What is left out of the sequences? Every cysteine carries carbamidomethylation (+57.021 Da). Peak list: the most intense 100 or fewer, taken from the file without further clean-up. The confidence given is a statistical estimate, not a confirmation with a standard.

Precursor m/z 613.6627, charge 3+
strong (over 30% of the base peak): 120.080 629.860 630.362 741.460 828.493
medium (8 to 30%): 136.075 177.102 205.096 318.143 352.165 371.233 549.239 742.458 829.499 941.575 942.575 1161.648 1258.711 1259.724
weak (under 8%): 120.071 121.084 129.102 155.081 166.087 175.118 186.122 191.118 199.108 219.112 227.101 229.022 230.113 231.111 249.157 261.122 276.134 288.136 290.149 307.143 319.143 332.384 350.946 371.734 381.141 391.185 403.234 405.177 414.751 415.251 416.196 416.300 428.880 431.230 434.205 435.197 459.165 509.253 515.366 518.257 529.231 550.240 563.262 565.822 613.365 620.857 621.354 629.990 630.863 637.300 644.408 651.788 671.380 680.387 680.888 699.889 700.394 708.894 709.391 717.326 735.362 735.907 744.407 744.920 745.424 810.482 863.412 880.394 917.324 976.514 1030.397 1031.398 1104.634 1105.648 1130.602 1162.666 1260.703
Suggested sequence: FGFAGTPGYLSPEVLRK (99%)
Modified residues: none
Elemental formula: C87H131N21O23
Theoretical neutral mass: 1837.9727 Da
Mass error: -3.5 ppm
Neutral mass: 1837.966 Da
Termini: one end was not made by the enzyme
Order not fixed by the main ion series: F1-G2, L15-K17
Peak assignments:
F immonium	120.080
y11++	629.860
y6+	741.460
y7+	828.493
y11++ isotope	630.362
y11+	1258.711
y8+	941.575
Y immonium	136.075
y6+ isotope	742.458
y6++	371.233
b2+	205.096
y7+ isotope	829.499
y11+ isotope	1259.724
int PGY	318.143
b3+	352.165
a2+	177.102
y10+	1161.648
y8+ isotope	942.575
F immonium isotope	121.084
int PG	155.081
y5+	644.408
y4+	515.366
int PGYLS	518.257
y9+	1104.634
int GFA	276.134
int FA-CO	191.118
b6-H2O+	563.262
y12++	680.387
int PGYL	431.230
y7++	414.751
y11++ 2nd isotope	630.863
y6++ isotope	371.734
int FA	219.112
y14++	744.407
y11-NH3++	621.354
y1-H2O+	129.102
y11-H2O++	620.857
y12++ isotope	680.888
y13-H2O++	699.889
y13++	708.894
y13++ isotope	709.391
b9-H2O+	880.394
y14-NH3++	735.907
b8-H2O+	717.326
y12-H2O++	671.380
y3+	416.300
y7++ isotope	415.251
y7-H2O+	810.482
int PE	227.101
int TP	199.108
int AGT	230.113

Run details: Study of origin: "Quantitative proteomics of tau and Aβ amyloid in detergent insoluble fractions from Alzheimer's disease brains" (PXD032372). This one is from Homo sapiens. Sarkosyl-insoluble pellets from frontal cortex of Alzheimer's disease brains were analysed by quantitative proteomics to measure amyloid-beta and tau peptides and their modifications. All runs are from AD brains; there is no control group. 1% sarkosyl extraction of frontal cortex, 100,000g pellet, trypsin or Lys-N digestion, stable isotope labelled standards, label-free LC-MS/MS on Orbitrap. Conditions of this sample: material: frontal cortex; clinical group: Alzheimer's disease. The protease used was trypsin. Data were collected with HCD fragmentation on Orbitrap Eclipse.